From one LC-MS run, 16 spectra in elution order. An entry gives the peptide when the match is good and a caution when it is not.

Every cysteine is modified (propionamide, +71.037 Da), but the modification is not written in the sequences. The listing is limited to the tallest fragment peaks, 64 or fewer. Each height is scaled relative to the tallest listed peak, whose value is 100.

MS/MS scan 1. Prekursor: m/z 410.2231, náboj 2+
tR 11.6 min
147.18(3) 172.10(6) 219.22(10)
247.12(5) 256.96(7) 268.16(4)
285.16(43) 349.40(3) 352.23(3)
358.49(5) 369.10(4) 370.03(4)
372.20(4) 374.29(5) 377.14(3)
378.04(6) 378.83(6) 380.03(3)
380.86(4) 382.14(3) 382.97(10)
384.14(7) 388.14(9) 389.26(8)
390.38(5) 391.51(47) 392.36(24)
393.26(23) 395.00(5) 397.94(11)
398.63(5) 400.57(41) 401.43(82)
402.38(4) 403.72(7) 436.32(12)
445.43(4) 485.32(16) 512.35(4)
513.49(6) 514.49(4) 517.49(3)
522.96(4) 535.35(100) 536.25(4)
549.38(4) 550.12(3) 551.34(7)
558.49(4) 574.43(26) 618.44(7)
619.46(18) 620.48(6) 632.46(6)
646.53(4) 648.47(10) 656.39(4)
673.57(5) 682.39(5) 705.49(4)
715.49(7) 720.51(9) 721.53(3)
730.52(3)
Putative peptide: NGIVM[Oxidation]AAK (confidence 98%)
Cleavages seen: 5 of 7 | Order not fixed by the main ion series: M5-A7
Ion assignments: y1 at 147.18, y4 at 436.32, y5 at 535.35, y6 at 648.47, y7 at 705.49, b2 at 172.10, b3 at 285.16, b7-NH3 at 656.39, prec-H2O++ at 401.43, y5 M+1 at 536.25

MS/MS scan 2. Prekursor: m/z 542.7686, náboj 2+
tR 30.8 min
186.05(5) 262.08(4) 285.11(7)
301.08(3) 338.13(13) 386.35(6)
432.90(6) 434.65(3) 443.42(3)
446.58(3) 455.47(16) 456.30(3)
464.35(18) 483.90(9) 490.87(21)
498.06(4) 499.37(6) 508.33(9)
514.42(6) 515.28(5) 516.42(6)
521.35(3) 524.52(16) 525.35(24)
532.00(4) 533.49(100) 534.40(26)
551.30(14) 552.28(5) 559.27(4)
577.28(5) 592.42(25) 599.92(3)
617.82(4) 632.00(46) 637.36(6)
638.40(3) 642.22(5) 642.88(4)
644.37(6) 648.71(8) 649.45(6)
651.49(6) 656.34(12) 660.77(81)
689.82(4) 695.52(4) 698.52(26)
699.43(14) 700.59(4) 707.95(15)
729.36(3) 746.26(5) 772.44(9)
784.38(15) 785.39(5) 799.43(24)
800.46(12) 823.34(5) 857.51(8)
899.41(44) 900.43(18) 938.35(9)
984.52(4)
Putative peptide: GKDFEFVDK (confidence 99%)
Cleavages seen: 7 of 8 | Order not fixed by the main ion series: F6-V7
Ion assignments: y2 at 262.08, y4 at 508.33, y5 at 637.36, y6 at 784.38, y7 at 899.41, y8++ at 514.42, b2 at 186.05, b3 at 301.08, b5 at 577.28, b7 at 823.34, b8 at 938.35, b5-H2O at 559.27, prec-H2O++ at 533.49, y5 M+1 at 638.40, y6 M+1 at 785.39, y7 M+1 at 900.43

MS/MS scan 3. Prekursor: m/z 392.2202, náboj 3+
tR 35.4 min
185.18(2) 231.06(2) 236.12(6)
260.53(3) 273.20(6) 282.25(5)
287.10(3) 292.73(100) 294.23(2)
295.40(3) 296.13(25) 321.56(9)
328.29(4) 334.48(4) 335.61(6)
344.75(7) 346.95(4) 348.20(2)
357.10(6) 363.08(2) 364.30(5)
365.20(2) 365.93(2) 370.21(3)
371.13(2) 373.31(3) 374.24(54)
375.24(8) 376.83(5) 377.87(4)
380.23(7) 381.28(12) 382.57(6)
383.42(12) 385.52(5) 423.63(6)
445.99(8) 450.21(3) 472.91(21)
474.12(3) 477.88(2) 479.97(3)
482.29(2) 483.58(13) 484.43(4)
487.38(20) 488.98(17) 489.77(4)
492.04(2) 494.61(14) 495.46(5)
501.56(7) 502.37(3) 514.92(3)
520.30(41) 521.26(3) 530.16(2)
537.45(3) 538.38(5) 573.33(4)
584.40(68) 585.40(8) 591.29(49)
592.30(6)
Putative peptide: KEFDAPLNIK (confidence 99%)
Cleavages seen: 4 of 9 | Order not fixed by the main ion series: K1-D4, N8-K10
Ion assignments: y3 at 374.24, y4 at 487.38, y5 at 584.40, y5++ at 292.73, b4 at 520.30, b5 at 591.29, b5++ at 296.13, y3 M+1 at 375.24, b4 M+1 at 521.26, y5 M+1 at 585.40, b5 M+1 at 592.30

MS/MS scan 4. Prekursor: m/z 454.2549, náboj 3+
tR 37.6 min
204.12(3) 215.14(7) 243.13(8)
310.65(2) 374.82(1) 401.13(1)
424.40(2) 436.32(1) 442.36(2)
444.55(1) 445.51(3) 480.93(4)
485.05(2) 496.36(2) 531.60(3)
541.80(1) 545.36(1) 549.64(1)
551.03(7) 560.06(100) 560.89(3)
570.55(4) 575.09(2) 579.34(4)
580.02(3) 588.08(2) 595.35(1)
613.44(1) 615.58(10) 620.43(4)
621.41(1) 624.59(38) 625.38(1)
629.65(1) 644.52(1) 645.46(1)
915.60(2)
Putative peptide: IEGTLVKPFGDGK (confidence 99%)
Cleavages seen: 7 of 12 | Order not fixed by the main ion series: V6-K7, P8-D11, G12-K13
Ion assignments: y2 at 204.12, y6 at 620.43, y8++ at 424.40, y9++ at 480.93, y10++ at 531.60, y11++ at 560.06, y12++ at 624.59, b2 at 243.13, b11++ at 579.34, y11-H2O++ at 551.03, y12-H2O++ at 615.58, b11-H2O++ at 570.55, a2 at 215.14, y6 M+1 at 621.41

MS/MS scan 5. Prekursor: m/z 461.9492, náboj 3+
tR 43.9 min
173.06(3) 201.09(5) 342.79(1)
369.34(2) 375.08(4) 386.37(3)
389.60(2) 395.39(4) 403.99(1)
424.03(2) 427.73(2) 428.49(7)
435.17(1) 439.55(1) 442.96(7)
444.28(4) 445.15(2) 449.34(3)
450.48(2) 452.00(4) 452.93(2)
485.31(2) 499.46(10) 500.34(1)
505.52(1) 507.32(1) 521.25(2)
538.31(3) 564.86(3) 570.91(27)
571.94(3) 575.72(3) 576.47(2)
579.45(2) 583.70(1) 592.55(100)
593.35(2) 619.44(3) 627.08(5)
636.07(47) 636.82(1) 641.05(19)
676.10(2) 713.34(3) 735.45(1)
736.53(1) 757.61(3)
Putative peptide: LSWIIGTKPVAAK (confidence 99%)
Cleavages seen: 6 of 12 | Order not fixed by the main ion series: I5-K8, P9-A12
Ion assignments: y5 at 485.31, y9++ at 442.96, y10++ at 499.46, y11++ at 592.55, y12++ at 636.07, b12++ at 619.44, a2 at 173.06

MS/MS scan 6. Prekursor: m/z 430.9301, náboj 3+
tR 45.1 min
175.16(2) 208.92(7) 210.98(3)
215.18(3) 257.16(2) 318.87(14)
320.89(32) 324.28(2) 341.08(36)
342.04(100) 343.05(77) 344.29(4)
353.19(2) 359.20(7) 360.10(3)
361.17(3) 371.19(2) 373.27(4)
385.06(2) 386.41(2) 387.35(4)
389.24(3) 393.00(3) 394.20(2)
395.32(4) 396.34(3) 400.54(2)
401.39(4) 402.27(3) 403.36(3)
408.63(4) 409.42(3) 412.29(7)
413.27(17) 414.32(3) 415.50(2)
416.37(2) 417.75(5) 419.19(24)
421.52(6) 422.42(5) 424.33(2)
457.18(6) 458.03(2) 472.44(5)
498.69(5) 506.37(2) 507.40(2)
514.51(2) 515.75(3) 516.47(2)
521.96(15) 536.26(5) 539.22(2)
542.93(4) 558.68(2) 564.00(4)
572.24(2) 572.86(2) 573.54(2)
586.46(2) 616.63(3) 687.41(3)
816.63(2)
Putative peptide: KNTIFTNVLLK (confidence 90%)
Cleavages seen: 2 of 10 | Order not fixed by the main ion series: K1-N7, L9-K11
Ion assignments: y3 at 373.27, y4 at 472.44, a2 at 215.18

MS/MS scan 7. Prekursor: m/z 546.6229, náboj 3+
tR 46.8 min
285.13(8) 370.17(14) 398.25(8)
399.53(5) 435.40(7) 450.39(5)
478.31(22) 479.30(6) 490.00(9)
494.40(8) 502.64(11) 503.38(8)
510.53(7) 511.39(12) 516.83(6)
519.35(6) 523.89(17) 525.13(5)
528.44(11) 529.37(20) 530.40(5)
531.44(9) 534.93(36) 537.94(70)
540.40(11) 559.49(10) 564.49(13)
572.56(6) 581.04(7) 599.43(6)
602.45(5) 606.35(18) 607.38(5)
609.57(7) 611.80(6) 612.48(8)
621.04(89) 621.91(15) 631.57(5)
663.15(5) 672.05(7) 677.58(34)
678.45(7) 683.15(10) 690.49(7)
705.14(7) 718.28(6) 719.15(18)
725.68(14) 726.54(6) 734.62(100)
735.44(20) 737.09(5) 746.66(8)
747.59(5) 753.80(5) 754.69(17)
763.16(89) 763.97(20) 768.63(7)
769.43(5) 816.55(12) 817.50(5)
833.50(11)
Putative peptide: LGNILKDDYQTVMK (confidence 99%)
Cleavages seen: 8 of 13 | Order not fixed by the main ion series: K6-D8, T11-K14
Ion assignments: y4 at 478.31, y5 at 606.35, y9++ at 564.49, y10++ at 621.04, y11++ at 677.58, y12++ at 734.62, y13++ at 763.16, b3 at 285.13, b4 at 398.25, b5 at 511.39, b8++ at 435.40, b9++ at 516.83, b10++ at 581.04, b7 or y13-NH3++ at 754.69, y4 M+1 at 479.30, y5 M+1 at 607.38

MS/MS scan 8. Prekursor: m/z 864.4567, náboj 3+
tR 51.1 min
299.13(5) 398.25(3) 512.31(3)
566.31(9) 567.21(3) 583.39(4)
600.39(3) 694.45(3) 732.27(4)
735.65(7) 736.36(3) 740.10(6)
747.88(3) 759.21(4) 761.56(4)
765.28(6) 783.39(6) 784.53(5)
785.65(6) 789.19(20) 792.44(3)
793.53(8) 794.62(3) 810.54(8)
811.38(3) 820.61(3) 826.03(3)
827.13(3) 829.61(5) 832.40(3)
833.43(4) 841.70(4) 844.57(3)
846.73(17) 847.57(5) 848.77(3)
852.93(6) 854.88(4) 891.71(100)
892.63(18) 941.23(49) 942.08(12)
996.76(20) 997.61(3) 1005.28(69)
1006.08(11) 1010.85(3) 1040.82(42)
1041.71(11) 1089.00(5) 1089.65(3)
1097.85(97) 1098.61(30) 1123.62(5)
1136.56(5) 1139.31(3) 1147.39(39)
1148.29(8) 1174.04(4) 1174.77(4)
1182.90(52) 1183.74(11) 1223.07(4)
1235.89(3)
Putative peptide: NIAVNAQVPDTTALVNADEPNLRR (confidence 90%)
Cleavages seen: 10 of 23 | Order not fixed by the main ion series: N1-I2, P9-D10, T12-A17, D18-R24
Ion assignments: y14++ at 785.65, y16++ at 891.71, y17++ at 941.23, y18++ at 1005.28, y19++ at 1040.82, y20++ at 1097.85, y21++ at 1147.39, y22++ at 1182.90, y22+++ at 789.19, b3 at 299.13, b4 at 398.25, b5 at 512.31, b6 at 583.39, b8 at 810.54, b11 at 1123.62, b17++ at 846.73, b6-NH3 at 566.31, b8-H2O at 792.44, b8-NH3 at 793.53, b6-NH3 M+1 at 567.21, b8-NH3 M+1 at 794.62

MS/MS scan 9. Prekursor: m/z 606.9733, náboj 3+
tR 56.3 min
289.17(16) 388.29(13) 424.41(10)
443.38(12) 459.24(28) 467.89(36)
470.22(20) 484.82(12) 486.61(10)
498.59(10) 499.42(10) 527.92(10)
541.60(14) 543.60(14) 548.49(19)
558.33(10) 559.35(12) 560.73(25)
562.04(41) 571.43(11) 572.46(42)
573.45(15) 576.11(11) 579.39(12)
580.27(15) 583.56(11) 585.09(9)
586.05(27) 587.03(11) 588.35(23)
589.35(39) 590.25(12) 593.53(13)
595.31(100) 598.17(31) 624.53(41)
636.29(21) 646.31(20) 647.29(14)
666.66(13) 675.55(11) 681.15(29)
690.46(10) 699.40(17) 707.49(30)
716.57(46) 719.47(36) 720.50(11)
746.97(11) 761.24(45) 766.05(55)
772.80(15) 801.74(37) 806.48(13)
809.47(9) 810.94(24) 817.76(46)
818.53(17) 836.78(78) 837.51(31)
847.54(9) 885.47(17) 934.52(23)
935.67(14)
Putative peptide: SPDGLQTWSQMLAVASK (confidence 99%)
Cleavages seen: 9 of 16 | Order not fixed by the main ion series: S1-P2, D3-L5, L12-S16
Ion assignments: y6 at 588.35, y7 at 719.47, y8 at 847.54, y8++ at 424.41, y9 at 934.52, y9++ at 467.89, y10++ at 560.73, y12++ at 675.55, y15++ at 817.76, b5 at 470.22, b6 at 598.17, b7 at 699.40, b8 at 885.47, b8++ at 443.38, b16++ at 836.78, b6-H2O at 580.27, y7 M+1 at 720.50, y9 M+1 at 935.67

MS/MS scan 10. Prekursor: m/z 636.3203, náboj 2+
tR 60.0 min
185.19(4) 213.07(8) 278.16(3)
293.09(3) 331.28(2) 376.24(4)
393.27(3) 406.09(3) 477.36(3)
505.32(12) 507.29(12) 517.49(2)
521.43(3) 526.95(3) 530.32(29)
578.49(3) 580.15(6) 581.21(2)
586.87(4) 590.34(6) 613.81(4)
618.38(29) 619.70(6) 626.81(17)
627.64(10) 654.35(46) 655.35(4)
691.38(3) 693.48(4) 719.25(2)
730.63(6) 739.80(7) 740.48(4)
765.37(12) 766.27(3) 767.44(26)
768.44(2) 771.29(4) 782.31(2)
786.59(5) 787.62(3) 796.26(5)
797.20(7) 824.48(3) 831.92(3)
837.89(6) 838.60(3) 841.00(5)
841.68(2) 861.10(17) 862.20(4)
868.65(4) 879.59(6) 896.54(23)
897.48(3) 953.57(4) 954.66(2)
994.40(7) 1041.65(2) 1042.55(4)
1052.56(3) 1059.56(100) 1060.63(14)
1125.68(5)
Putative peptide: VIYEIFNDMK (confidence 99%)
Cleavages seen: 9 of 9 | Order not fixed by the main ion series: none
Ion assignments: y2 at 278.16, y3 at 393.27, y4 at 507.29, y5 at 654.35, y6 at 767.44, y7 at 896.54, y8 at 1059.56, y8++ at 530.32, y9++ at 586.87, b4 at 505.32, b5 at 618.38, b6 at 765.37, b7 at 879.59, b9 at 1125.68, y8-NH3 at 1042.55, a2 at 185.19, a4 at 477.36, y5 M+1 at 655.35, b6 M+1 at 766.27, y6 M+1 at 768.44, y7 M+1 at 897.48, y8 M+1 at 1060.63

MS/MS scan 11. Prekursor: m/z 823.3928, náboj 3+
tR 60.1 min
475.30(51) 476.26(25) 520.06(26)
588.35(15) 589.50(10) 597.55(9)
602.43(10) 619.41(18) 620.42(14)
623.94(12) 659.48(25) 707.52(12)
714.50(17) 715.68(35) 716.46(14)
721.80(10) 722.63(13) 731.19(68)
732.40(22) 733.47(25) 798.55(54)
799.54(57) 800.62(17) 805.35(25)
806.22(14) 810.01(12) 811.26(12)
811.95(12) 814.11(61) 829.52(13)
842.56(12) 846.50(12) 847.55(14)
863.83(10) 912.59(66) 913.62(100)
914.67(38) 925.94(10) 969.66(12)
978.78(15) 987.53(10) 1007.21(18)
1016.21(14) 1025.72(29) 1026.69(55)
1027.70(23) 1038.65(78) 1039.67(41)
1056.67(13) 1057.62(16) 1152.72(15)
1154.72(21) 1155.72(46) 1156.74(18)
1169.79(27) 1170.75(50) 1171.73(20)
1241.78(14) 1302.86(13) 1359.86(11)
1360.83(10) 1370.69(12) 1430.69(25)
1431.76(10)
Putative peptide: GQNNVQGACDMGALPVVFTGYQK (confidence 60%)
Ion assignments: y7 at 842.56, y9 at 1038.65, y9++ at 520.06, b12++ at 623.94, b13++ at 659.48, b14 at 1430.69, b14++ at 715.68, b16++ at 814.11, b19++ at 987.53, b20++ at 1016.21, b20-H2O++ at 1007.21, b22-H2O++ at 1152.72, y18++ or b19-H2O++ at 978.78, y9 M+1 at 1039.67, b14 M+1 at 1431.76

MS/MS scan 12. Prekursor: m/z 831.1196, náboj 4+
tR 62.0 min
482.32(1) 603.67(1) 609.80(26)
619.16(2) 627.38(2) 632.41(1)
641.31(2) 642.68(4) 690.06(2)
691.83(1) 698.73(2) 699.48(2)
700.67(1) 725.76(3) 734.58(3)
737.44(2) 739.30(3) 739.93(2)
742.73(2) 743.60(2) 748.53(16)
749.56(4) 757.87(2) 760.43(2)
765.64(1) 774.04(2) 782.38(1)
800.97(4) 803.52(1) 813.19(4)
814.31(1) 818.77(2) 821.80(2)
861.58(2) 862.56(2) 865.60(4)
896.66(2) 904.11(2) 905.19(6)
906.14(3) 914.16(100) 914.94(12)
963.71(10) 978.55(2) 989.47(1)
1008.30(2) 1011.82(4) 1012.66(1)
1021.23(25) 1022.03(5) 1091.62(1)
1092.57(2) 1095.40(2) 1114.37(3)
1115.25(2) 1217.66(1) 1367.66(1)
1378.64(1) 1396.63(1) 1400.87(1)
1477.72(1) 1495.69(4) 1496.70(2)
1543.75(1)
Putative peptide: EKELDYDDSWDVPESISYSSAYTEIDHK (confidence 90%)
Cleavages seen: 6 of 27 | Order not fixed by the main ion series: E1-S9, S15-K28
Ion assignments: y14++ at 800.97, y15++ at 865.60, y16++ at 914.16, y16+++ at 609.80, y17++ at 963.71, y18++ at 1021.23, y19++ at 1114.37, b9 at 1095.40, b11++ at 698.73, b12++ at 748.53

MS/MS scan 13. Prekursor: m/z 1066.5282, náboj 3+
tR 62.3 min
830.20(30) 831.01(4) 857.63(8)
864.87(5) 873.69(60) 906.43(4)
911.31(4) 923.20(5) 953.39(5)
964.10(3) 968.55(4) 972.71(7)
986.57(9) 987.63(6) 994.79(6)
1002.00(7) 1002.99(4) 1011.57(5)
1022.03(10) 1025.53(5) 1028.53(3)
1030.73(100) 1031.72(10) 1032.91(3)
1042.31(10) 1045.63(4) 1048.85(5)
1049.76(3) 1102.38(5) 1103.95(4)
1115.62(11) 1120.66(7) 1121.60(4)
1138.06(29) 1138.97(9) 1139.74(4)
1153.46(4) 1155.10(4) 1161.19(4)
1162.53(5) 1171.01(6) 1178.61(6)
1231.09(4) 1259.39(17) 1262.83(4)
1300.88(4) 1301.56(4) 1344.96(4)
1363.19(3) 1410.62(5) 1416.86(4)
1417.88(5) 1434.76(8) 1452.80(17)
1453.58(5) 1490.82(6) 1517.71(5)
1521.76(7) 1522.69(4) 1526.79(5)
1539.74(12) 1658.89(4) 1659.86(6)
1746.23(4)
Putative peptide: LYDGTMGSVTIGGTVSPAGGNFEEPVTQATLK (confidence 90%)
Cleavages seen: 13 of 31 | Order not fixed by the main ion series: L1-M6, G7-V9, G13-T14, P17-A18, G19-N21, P25-K32
Ion assignments: y8 at 857.63, y9 at 986.57, y10 at 1115.62, y11 at 1262.83, y14 at 1490.82, y16 at 1658.89, y16++ at 830.20, y17++ at 873.69, y18++ at 923.20, y20++ at 1002.00, y21++ at 1030.73, y23++ at 1138.06, y26++ at 1259.39, b10 at 1025.53, b15 at 1452.80, b16 at 1539.74, b22++ at 1042.31, b9-H2O at 906.43, b11-H2O at 1120.66, b15-H2O at 1434.76, b16-H2O at 1521.76, y9 M+1 at 987.63, b11-H2O M+1 at 1121.60, b16-H2O M+1 at 1522.69

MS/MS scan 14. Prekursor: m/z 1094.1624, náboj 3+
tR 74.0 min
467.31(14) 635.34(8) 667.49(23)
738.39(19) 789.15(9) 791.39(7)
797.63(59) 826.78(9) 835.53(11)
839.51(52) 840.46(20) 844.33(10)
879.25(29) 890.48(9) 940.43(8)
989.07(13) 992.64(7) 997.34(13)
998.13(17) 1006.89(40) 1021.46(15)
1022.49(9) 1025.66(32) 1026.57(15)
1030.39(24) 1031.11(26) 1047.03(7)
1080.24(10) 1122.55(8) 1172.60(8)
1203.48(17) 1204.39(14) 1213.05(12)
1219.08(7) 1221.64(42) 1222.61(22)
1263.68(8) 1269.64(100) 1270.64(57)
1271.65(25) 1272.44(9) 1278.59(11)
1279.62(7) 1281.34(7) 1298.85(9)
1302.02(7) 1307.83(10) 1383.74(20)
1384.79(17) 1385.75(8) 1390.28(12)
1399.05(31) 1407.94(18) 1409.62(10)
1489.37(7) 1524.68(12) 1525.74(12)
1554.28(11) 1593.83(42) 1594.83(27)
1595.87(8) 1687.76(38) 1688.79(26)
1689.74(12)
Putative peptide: YAHSESSQMTVGMDYPLNPFWTASIYER (confidence 99%)
Cleavages seen: 16 of 27 | Order not fixed by the main ion series: Y1-Q8, V11-G12, P16-L17, S24-I25, E27-R28
Ion assignments: y3 at 467.31, y5 at 667.49, y6 at 738.39, y7 at 839.51, y8 at 1025.66, y9 at 1172.60, y10 at 1269.64, y10++ at 635.34, y11 at 1383.74, y13 at 1593.83, y13++ at 797.63, y14++ at 879.25, y18++ at 1080.24, b8 at 890.48, b9 at 1021.46, b10 at 1122.55, b12 at 1278.59, b13 at 1409.62, b14 at 1524.68, b15 at 1687.76, b15++ at 844.33, b18++ at 1006.89, b23++ at 1307.83, b25++ at 1407.94, b26++ at 1489.37, b15-H2O++ at 835.53, b17-H2O++ at 940.43, b23-H2O++ at 1298.85, b11 or b21++ at 1221.64, y7 M+1 at 840.46, b9 M+1 at 1022.49, y8 M+1 at 1026.57, y10 M+1 at 1270.64, b12 M+1 at 1279.62, y11 M+1 at 1384.79, b14 M+1 at 1525.74, y13 M+1 at 1594.83, b15 M+1 at 1688.79

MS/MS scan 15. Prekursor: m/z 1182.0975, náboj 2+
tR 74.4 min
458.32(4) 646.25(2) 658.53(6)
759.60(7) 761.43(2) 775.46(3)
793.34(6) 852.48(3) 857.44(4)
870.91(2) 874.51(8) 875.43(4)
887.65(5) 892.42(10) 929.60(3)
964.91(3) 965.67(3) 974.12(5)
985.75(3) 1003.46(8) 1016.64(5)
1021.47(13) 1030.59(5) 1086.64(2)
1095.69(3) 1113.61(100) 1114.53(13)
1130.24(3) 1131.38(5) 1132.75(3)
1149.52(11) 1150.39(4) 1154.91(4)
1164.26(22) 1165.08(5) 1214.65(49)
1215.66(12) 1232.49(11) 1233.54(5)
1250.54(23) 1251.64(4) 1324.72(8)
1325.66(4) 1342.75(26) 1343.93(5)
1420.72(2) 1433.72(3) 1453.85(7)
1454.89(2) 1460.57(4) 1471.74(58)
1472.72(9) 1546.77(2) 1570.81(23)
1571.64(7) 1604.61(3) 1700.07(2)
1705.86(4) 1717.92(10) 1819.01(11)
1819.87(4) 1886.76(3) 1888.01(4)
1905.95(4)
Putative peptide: GMDLQTFVEQTPEQTSLILGR (confidence 99%)
Cleavages seen: 14 of 20 | Order not fixed by the main ion series: G1-D3, S16-L17, I18-R21
Ion assignments: y4 at 458.32, y6 at 658.53, y7 at 759.60, y8 at 887.65, y9 at 1016.64, y10 at 1113.61, y11 at 1214.65, y12 at 1342.75, y13 at 1471.74, y14 at 1570.81, y15 at 1717.92, y16 at 1819.01, y17++ at 974.12, y18++ at 1030.59, b6 at 646.25, b7 at 793.34, b8 at 892.42, b9 at 1021.47, b10 at 1149.52, b11 at 1250.54, b14 at 1604.61, b15 at 1705.86, b17 at 1905.95, y10-H2O at 1095.69, y12-H2O at 1324.72, y13-H2O at 1453.85, b7-H2O at 775.46, b8-H2O at 874.51, b9-H2O at 1003.46, b11-H2O at 1232.49, b17-H2O at 1888.01, y10 M+1 at 1114.53, b10 M+1 at 1150.39, y11 M+1 at 1215.66, b11 M+1 at 1251.64, y12 M+1 at 1343.93, y13-H2O M+1 at 1454.89, y13 M+1 at 1472.72, y14 M+1 at 1571.64, y16 M+1 at 1819.87

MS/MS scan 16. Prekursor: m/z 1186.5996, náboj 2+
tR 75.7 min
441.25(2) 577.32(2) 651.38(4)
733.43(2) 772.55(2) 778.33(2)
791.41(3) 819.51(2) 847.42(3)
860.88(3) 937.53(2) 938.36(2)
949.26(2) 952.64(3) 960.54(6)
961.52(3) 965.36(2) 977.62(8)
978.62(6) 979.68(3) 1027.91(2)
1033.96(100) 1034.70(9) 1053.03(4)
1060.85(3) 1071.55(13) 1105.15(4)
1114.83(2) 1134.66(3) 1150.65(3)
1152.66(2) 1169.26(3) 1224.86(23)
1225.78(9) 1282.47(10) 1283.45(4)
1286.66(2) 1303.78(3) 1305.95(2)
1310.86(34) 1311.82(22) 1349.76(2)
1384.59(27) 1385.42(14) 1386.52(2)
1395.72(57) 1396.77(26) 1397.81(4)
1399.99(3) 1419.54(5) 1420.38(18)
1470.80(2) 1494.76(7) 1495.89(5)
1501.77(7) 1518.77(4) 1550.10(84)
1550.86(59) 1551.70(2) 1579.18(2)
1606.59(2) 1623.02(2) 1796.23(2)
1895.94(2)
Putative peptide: IDFFLNQVPFQADFLVDTSR (confidence 90%)
Cleavages seen: 6 of 19 | Order not fixed by the main ion series: I1-N6, P9-Q11, D13-L15, V16-R20
Ion assignments: y5 at 577.32, y8 at 952.64, y12 at 1395.72, y13 at 1494.76, y14 at 1623.02, b8 at 977.62, b11 at 1349.76, y7-H2O at 819.51, y10-NH3 at 1134.66, b6-NH3 at 733.43, b8-NH3 at 960.54, b13-NH3 at 1518.77, b8-NH3 M+1 at 961.52, b8 M+1 at 978.62, y12 M+1 at 1396.77, y13 M+1 at 1495.89

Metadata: Sample details: run type: fraction series; organism: Methanosaeta and Candidatus Velamenicoccus archaeovorus (enrichment culture); material: cells; medium: methanogenic medium with limonene as carbon source; extract: 10 000 S pellet (10kS cells); fraction: gel slice 04. The peptides come from proteins digested with trypsin. Fragmentation was carried out by CID, with LTQ Orbitrap Velos as the instrument. Fragment tolerance: 0.5 m/z.